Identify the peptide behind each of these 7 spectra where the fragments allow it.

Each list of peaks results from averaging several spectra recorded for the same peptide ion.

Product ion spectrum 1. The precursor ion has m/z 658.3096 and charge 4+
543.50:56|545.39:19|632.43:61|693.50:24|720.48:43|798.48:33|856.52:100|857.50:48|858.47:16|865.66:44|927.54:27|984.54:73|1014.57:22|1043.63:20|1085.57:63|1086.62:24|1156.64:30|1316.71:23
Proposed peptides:
1) YGFQGPNHAAVTAC(cam)ATGAHSIGDATR | 0.90
Share of listed intensity explained: 82%
Peak assignments:
| m/z | ion |
|---|---|
| 856.52 | y8 |
| 984.54 | y10 |
| 1085.57 | y11 |
| 632.43 | y6 |
| 543.50 | y11^2 |
| 857.50 | y8+i |
| 865.66 | y18^2 |
| 1156.64 | y12 |
| 927.54 | y9 |
| 1086.62 | y11+i |
| 693.50 | y21^3 |
| 1316.71 | y13 |
| 1043.63 | b10 |

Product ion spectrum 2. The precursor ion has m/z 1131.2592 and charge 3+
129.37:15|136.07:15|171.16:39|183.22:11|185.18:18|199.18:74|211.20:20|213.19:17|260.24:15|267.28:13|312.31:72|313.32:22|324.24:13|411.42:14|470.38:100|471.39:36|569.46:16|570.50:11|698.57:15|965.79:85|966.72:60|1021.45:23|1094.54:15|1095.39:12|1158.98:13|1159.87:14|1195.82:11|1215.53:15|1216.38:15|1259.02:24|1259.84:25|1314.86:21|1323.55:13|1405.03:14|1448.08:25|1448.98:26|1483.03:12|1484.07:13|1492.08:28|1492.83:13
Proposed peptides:
1) VVLVSSYQSLEEQPTNGIHDTEPAVEVPLLK | 0.90
Share of listed intensity explained: 58%
Peak assignments:
| m/z | ion |
|---|---|
| 470.38 | y4 |
| 965.79 | y18^2 or y9 |
| 199.18 | b2 |
| 312.31 | b3 |
| 171.16 | a2 |
| 471.39 | y4+i |
| 1448.08 | y26^2 |
| 1259.02 | y23^2 |
| 569.46 | y5 |
| 260.24 | y2 |
| 136.07 | Imm-Y |
| 1094.54 | y20^2 or y10 |
| 698.57 | y6 |
| 1215.53 | y22^2 |
| 411.42 | b4 |
| 1158.98 | y21^2 |
| 1195.82 | y11 |

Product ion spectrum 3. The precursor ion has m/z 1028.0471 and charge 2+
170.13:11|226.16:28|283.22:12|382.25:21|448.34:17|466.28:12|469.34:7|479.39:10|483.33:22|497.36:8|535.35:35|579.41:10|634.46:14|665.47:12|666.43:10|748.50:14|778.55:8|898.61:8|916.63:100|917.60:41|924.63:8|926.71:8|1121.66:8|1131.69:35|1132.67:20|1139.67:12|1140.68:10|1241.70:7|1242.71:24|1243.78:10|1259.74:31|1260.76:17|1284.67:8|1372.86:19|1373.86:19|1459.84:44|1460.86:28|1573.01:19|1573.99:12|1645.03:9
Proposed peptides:
1) WPQALSIQSQPANVSTSLK | 0.99
Share of listed intensity explained: 82%
Peak assignments:
| m/z | ion |
|---|---|
| 916.63 | y9 |
| 1459.84 | y14 |
| 917.60 | y9+i |
| 535.35 | y5 |
| 1131.69 | y11 |
| 1259.74 | y12 |
| 1460.86 | y14+i |
| 1242.71 | y12-17 |
| 483.33 | b4 |
| 1132.67 | y11+i |
| 1373.86 | y13+i |
| 1372.86 | y13 |
| 1573.01 | y15 |
| 1260.76 | y12+i |
| 448.34 | y4 |
| 748.50 | y7 |
| 634.46 | y6 |
| 466.28 | b4-17 |
| 1139.67 | b10 |
| 665.47 | b6-18 |
| 1573.99 | y15+i |
| 579.41 | b5-17 |
| 1243.78 | y12-17+i |
| 1140.68 | b10+i |
| 898.61 | y9-18 |
| 924.63 | b8 |
| 1121.66 | b10-18 |
| 778.55 | b7-18 |
| 1241.70 | y12-18 |

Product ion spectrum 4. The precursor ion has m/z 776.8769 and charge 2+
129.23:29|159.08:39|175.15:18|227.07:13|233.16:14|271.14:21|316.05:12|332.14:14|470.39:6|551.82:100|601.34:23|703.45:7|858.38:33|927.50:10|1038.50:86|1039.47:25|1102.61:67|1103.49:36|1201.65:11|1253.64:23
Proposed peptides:
1) WTYPM(ox)VPDVVSSR | 0.90
Share of listed intensity explained: 49%
Peak assignments:
| m/z | ion |
|---|---|
| 551.82 | y10^2 |
| 1102.61 | y10 |
| 1103.49 | y10+i |
| 858.38 | y8 |
| 271.14 | b2-17 |
| 175.15 | y1 |
| 332.14 | y3-17 or y6^2 |

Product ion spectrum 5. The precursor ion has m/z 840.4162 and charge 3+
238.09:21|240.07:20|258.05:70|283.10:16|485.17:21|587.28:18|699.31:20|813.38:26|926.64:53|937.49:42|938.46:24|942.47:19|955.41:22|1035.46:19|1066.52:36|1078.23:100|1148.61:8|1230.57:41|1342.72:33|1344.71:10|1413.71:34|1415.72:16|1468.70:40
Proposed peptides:
1) VTYTSDYFQALYEHAVELIQ(deam)K | 0.35
2) VTYTSDYFQ(deam)ALYEHAVELIQK | 0.25
3) anything else | 0.40
The doubt is over which residue is modified.
Peak assignments for the leading candidate:
| m/z | ion |
|---|---|
| 1078.23 | y18^2 |
| 258.05 | y2-18 |
| 926.64 | y15^2 |
| 1230.57 | y10 |
| 813.38 | b7-17 |
| 485.17 | y4-17 |
| 699.31 | y12-18^2 or y12-17^2 |

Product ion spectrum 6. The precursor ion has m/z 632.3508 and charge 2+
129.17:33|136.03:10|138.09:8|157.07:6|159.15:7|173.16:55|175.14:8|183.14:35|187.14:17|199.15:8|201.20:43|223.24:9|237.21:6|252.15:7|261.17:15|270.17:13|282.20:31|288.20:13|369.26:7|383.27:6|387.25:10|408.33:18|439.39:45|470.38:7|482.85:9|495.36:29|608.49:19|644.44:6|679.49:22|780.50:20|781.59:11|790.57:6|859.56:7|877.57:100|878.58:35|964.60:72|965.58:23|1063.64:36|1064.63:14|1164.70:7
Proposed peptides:
1) VTVSPTALSFGGK | 0.99
Share of listed intensity explained: 85%
Peak assignments:
| m/z | ion |
|---|---|
| 877.57 | y9 |
| 964.60 | y10 |
| 173.16 | a2 |
| 439.39 | y9^2 |
| 201.20 | b2 |
| 1063.64 | y11 |
| 183.14 | b2-18 |
| 878.58 | y9+i |
| 129.17 | y1-18 |
| 282.20 | b3-18 |
| 495.36 | y5 |
| 965.58 | y10+i |
| 679.49 | y7 |
| 780.50 | y8 |
| 608.49 | y6 |
| 408.33 | y4 |
| 187.14 | y2-17 |
| 261.17 | y3 |
| 1064.63 | y11+i |
| 781.59 | y8+i |
| 387.25 | b4 |
| 482.85 | y10^2 |
| 859.56 | y9-18 |
| 369.26 | b4-18 |
| 1164.70 | y12 |

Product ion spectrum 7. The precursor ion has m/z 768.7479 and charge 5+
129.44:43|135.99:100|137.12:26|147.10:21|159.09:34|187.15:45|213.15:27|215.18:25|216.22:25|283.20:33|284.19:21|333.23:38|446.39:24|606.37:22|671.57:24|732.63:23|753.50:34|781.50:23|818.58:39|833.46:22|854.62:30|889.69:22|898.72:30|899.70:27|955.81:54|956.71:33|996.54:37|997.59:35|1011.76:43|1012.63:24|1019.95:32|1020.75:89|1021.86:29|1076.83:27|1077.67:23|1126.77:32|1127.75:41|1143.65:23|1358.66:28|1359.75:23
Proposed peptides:
1) YFDAHFTNFTGGVETIEN(deam)C(cam)VC(cam)LHEEDHGILWK | 0.98
Share of listed intensity explained: 46%
Peak assignments:
| m/z | ion |
|---|---|
| 1020.75 | y16^2 |
| 1127.75 | y18^2 |
| 818.58 | y13^2 |
| 333.23 | y2 |
| 996.54 | b8 |
| 997.59 | y8 |
| 753.50 | y6 |
| 159.09 | Imm-W |
| 283.20 | a2 |
| 1126.77 | y9 |
| 898.72 | y14^2 |
| 1358.66 | b12 |
| 1076.83 | y17^2 |
| 446.39 | y3 |
| 1143.65 | b9 or b20-18^2 |
| 781.50 | b6 |
| 606.37 | a5 |
| 147.10 | y1 |

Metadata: The sample was prepared from Zea mays. The technique used to fragment the peptides was HCD. Low-resolution MS/MS; allow 0.5 m/z on fragment masses.